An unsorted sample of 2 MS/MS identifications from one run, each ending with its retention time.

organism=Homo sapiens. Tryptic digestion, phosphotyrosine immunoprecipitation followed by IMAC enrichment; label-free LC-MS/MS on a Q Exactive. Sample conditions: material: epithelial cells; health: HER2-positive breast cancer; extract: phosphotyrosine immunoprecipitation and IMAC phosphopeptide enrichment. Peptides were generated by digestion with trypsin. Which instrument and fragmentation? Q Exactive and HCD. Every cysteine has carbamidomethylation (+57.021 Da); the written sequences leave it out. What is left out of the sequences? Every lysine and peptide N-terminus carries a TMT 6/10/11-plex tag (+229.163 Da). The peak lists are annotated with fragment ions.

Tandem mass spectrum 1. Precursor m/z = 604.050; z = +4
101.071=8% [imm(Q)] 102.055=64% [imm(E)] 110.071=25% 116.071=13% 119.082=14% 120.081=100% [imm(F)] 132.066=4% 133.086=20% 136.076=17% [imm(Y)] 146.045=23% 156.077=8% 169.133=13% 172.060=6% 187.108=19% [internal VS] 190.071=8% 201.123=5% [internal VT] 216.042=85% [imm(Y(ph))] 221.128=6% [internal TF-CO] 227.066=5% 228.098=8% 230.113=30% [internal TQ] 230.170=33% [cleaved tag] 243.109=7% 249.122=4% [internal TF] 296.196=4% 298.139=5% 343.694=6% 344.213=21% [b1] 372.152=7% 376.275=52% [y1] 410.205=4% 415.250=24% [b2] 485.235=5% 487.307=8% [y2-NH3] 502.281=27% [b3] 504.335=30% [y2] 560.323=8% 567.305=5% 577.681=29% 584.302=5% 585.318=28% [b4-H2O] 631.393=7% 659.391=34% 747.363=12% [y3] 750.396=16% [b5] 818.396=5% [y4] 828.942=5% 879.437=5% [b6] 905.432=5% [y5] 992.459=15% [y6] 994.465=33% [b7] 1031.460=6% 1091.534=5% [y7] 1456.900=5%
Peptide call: NASTFEDVTQVSSAY(ph)QK, probability 0.99
Recorded at 45.0 min

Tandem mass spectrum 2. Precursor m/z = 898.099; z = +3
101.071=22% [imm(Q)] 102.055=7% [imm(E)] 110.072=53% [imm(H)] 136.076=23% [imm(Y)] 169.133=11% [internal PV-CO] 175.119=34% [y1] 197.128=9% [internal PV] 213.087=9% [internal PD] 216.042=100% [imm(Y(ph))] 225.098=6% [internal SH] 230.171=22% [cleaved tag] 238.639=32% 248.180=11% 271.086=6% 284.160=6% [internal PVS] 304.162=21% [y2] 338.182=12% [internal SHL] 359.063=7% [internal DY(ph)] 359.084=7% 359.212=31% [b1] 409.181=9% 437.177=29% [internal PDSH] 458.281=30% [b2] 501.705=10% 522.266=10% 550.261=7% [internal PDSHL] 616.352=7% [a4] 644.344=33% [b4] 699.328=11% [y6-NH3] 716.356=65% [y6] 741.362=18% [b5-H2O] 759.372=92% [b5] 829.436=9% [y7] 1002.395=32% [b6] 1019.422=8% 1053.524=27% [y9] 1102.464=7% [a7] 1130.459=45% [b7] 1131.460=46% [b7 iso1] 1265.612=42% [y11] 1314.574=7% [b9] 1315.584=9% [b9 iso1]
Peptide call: EVGEDY(ph)QIAIPDSHLPVSEER, probability 0.99
Recorded at 49.0 min